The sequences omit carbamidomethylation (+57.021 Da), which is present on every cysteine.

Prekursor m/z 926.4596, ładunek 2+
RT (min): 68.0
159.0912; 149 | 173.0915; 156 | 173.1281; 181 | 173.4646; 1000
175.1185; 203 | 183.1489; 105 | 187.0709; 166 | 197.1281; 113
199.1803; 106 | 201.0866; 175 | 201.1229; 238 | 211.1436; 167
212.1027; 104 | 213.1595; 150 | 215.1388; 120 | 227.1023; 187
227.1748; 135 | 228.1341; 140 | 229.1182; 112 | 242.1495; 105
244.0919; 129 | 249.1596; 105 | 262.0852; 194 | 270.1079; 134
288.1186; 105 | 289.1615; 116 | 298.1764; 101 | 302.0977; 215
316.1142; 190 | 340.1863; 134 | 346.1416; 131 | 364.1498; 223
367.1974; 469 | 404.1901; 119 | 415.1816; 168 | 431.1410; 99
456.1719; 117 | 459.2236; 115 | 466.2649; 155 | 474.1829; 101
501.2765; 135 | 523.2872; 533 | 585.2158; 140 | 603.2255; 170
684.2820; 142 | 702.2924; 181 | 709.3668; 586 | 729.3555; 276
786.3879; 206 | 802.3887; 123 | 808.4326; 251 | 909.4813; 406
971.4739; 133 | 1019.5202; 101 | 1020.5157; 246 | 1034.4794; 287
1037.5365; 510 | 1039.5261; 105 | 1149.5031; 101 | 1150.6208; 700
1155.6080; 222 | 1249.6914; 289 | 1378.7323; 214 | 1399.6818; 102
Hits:
#1 ATDGEEVIQTVWGVGYK, secure
Mods: none
Chemical formula: C83H126N20O28
Precursor mass error: -0.2 ppm
Explained intensity: 57%
Bond coverage: 12 of 16
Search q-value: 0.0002
Measured neutral mass: 1850.905 Da
Order taken from the database: A1-T2, G4-E5, G15-K17
Annotation: 159.09: imm W | 173.09: b2 | 173.13: internal-TV-CO | 187.07: internal-GE | 201.12: internal-TV | 213.16: internal-VI | 229.12: internal-EV | 242.15: internal-IQ | 270.11: b3-H2O | 288.12: b3 | 302.10: internal-DGE | 316.11: internal-GEE | 367.20: y3 | 415.18: internal-GEEV | 431.14: internal-DGEE | 456.17: b5-H2O | 466.26: y4 | 474.18: b5 | 523.29: y5 | 585.22: b6-H2O | 603.23: b6 | 684.28: b7-H2O | 702.29: b7 | 709.37: y6 | 808.43: y7 | 909.48: y8 | 1019.52: y9-H2O | 1020.52: y9-NH3 | 1037.54: y9 | 1150.62: y10 | 1249.69: y11 | 1378.73: y12

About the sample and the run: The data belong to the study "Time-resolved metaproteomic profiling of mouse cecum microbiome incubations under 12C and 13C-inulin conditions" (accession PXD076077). Digestion protease: trypsin. MS/MS on Orbitrap Fusion, fragmentation by HCD.